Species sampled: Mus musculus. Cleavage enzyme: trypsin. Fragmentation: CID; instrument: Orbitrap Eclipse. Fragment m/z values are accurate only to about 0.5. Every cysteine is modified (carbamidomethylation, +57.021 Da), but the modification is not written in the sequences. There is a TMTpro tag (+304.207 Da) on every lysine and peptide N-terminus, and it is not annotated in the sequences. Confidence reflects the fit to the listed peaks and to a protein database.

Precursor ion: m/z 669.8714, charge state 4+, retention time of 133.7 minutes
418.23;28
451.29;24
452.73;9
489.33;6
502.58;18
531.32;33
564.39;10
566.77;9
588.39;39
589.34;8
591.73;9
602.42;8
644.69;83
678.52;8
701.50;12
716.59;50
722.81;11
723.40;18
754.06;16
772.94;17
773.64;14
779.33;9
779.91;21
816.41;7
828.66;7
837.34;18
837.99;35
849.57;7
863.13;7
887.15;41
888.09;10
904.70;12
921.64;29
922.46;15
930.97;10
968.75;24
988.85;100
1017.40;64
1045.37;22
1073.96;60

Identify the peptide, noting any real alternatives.
LILPYVELDLHSYDLGIENR
Match probability: 99%

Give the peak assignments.
y3 at 418.23 | y4 at 531.32 | y5 at 588.39 | y5 isotope at 589.34 | y10++ at 602.42 | b3 at 644.69 | y17+++ at 678.52 | y6 at 701.50 | y12++ at 716.59 | y19+++ at 754.06 | y13++ at 772.94 | y7 at 816.41 | y14-H2O++ at 828.66 | y14++ at 837.34 | b12++ at 849.57 | y15++ at 887.15 | b5 at 904.70 | b13++ at 930.97 | y16++ at 968.75 | b14++ at 988.85 | y17++ at 1017.40 | b15++ at 1045.37 | b16++ or y18++ at 1073.96

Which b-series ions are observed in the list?
b3, b5, b12, b13, b14 and b15.